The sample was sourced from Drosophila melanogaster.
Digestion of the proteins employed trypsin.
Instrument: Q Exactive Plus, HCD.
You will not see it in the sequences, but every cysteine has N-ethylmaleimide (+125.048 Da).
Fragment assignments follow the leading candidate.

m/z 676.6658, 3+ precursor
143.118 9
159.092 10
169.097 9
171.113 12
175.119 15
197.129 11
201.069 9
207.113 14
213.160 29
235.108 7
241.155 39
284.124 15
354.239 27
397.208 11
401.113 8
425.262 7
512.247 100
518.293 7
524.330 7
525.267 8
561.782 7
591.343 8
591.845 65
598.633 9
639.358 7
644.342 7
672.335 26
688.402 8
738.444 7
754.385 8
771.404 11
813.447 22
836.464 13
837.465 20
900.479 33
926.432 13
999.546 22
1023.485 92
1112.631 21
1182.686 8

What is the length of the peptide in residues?
19 amino acid residues.

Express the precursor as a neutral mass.
Taking the proton mass 1.00728 off the m/z and then multiplying by 3 gives 2026.976 Da.

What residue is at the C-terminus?
Arginine, symbol R.

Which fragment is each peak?
y1+ at 175.119; y3+ at 425.262; y4+ at 524.330; y5+ at 639.358; y6+ at 754.385; y8+ at 926.432; y9+ at 1023.485; y9++ at 512.247; y10++ at 561.782; y17+++ at 598.633; b2+ at 235.108; a2+ at 207.113; int. PGE at 284.124; int. PGEL at 397.208; int. PGELAG at 525.267

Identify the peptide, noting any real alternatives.
- FSPGELAGFVPGDDDVIHR (prob. 99%)